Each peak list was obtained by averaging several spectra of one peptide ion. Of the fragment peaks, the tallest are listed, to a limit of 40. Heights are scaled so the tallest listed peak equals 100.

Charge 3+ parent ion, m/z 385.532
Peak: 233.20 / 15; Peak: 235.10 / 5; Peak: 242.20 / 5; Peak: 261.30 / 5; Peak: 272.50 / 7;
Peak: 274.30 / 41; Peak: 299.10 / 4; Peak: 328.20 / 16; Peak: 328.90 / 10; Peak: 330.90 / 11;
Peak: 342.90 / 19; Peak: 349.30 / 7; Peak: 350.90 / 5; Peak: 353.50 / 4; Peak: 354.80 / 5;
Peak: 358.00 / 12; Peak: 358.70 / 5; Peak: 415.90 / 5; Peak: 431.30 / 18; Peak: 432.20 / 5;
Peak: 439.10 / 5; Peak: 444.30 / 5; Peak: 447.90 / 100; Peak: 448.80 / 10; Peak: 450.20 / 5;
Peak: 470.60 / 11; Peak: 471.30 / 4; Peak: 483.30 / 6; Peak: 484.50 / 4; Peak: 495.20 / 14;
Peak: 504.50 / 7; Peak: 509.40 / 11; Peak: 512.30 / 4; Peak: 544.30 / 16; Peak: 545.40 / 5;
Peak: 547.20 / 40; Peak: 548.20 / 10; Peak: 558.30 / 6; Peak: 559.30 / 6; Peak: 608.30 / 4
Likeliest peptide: M[Oxidation]LPHIPQM[Oxidation]R (confidence 0.99)
Molecular formula: C49H83N15O13S2
Monoisotopic mass: 1153.5736 Da
Protein: 2-C-methyl-D-erythritol 2,4-cyclodiphosphate synthase (ispF, P62617)
Taxon: Escherichia coli
Assigned peaks: 450.20 (y3) | 547.20 (y4) | 274.30 (y4 2+) | 330.90 (y5 2+) | 447.90 (y7 2+) | 358.00 (b3) | 495.20 (b4) | 608.30 (b5) | 233.20 (a2) | 548.20 (y4 isotope)

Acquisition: Species sampled: Escherichia coli. Fragmentation type: CID. Fragment m/z values are accurate only to about 0.5.